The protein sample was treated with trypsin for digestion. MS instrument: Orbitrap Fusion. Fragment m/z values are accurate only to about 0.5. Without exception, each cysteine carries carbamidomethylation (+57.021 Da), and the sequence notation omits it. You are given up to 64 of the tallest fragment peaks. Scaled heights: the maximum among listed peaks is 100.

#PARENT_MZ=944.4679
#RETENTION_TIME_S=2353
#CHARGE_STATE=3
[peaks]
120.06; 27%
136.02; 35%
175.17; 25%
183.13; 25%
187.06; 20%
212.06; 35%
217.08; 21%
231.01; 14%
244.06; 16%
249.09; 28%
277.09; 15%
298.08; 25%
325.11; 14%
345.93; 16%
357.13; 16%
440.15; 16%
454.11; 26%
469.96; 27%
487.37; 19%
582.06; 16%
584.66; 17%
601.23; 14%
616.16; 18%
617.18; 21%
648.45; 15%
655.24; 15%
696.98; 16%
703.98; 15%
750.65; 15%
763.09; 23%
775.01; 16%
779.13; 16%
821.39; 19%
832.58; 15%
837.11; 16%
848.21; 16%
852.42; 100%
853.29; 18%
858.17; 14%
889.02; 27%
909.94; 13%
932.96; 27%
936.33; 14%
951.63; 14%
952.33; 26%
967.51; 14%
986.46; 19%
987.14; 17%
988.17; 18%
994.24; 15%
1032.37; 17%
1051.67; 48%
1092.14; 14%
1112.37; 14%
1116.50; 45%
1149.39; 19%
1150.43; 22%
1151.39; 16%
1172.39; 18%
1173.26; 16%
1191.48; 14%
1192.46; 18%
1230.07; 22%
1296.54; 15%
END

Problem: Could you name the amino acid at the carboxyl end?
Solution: Arginine [R].

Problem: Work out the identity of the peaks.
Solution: 120.06 [imm. F] | 136.02 [imm. Y] | 175.17 [y1] | 249.09 [a2] | 277.09 [b2] | 487.37 [y4] | 601.23 [b5] | 852.42 [y22+++] | 952.33 [y16++] | 1051.67 [y18++] | 1116.50 [y19++] | 1230.07 [y21++] | 1296.54 [y11]

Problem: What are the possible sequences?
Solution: EFPNLEQAESYVQFGFESIEALKR
Chance of being right: 99%

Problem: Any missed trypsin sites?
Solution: Total missed: 1 (after K23).

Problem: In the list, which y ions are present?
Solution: y1, y4, y11, y16, y18, y19, y21 and y22.

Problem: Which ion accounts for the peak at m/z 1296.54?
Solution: The m/z 1296.54 peak is y11, meaning the last 11 residues (FGFESIEALKR), charge 1+.